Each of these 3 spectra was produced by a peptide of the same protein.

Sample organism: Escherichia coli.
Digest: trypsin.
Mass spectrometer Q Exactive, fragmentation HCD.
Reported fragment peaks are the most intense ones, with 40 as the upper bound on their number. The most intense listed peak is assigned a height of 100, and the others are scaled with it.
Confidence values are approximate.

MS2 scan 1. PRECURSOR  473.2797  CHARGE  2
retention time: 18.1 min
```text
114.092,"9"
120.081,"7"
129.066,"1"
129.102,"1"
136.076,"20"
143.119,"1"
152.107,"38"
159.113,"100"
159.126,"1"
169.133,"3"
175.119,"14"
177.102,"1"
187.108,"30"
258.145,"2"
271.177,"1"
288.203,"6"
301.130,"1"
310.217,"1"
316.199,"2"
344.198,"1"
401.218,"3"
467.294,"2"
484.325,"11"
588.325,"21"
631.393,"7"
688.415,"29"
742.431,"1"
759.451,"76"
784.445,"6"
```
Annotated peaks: Imm-F 120.081 | internal-AG 129.066 | a2 159.113 | y1 175.119 | b2 187.108 | b3 258.145 | y2-NH3 271.177 | y2 288.203 | y4++ 316.199 | internal-FK(cr) 344.198 | internal-GFK(cr) 401.218 | y3-NH3 467.294 | y3 484.325 | y4 631.393 | y5 688.415 | y6-NH3 742.431 | y6 759.451
ID: SVAGFK(cr)IR
P(correct): 0.99

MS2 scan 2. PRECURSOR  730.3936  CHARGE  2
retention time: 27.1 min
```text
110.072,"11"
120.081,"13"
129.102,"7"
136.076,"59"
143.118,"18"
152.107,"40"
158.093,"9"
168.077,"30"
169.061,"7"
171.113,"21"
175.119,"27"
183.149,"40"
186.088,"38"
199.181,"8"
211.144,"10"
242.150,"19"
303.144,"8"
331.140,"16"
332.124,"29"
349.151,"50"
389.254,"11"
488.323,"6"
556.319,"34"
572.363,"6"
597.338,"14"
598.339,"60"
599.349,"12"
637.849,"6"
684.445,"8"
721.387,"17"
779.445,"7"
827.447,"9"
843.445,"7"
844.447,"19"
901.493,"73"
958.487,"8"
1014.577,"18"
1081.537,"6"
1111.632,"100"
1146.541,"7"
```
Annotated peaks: Imm-Y 136.076 | internal-IG-CO 143.118 | a2 158.093 | b2-H2O 168.077 | b2-NH3 169.061 | internal-IG 171.113 | y1 175.119 | internal-PI-CO 183.149 | b2 186.088 | internal-PI 211.144 | b3-H2O 331.140 | b3-NH3 332.124 | b3 349.151 | y3 389.254 | y4 488.323 | y9++ 556.319 | y10++ 637.849 | y5 684.445 | parent-H2O++ 721.387 | y6-NH3 827.447 | y7 901.493 | y8 1014.577 | y9 1111.632
ID: QGYPIGC(cam)K(cr)VTLR
P(correct): 0.99

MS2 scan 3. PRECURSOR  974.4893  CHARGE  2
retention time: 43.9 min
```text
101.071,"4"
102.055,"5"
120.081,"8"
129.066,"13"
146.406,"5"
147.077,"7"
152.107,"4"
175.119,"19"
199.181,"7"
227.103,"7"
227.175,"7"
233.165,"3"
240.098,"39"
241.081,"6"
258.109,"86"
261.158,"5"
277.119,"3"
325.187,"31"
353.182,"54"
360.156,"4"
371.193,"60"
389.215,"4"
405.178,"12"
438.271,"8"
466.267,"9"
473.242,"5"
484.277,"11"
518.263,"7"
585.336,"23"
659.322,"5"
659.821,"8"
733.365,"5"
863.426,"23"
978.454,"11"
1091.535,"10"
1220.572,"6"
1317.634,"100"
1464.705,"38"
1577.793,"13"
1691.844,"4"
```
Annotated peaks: Imm-Q 101.071 | a1 102.055 | Imm-F 120.081 | y1 175.119 | internal-II-CO 199.181 | internal-PE 227.103 | internal-II 227.175 | internal-IF-CO 233.165 | b2-H2O 240.098 | b2-NH3 241.081 | b2 258.109 | internal-IF 261.158 | b3-H2O 353.182 | b3 371.193 | y3 389.215 | b4-H2O 466.267 | b4 484.277 | y4 585.336 | y10++ 659.322 | y10++ iso1 659.821 | y6 863.426 | y7 978.454 | y8 1091.535 | y9 1220.572 | y10 1317.634 | y11 1464.705 | y12 1577.793
ID: EQIIFPEIDYDK(cr)VDR
P(correct): 0.99

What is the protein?
Large ribosomal subunit protein uL5 (rplE, P62401).

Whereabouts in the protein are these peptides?
SVAGFKIR (73-80), QGYPIGCKVTLR (81-92), EQIIFPEIDYDKVDR (134-148).

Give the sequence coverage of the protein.
20% of the sequence (35 out of 179 residues).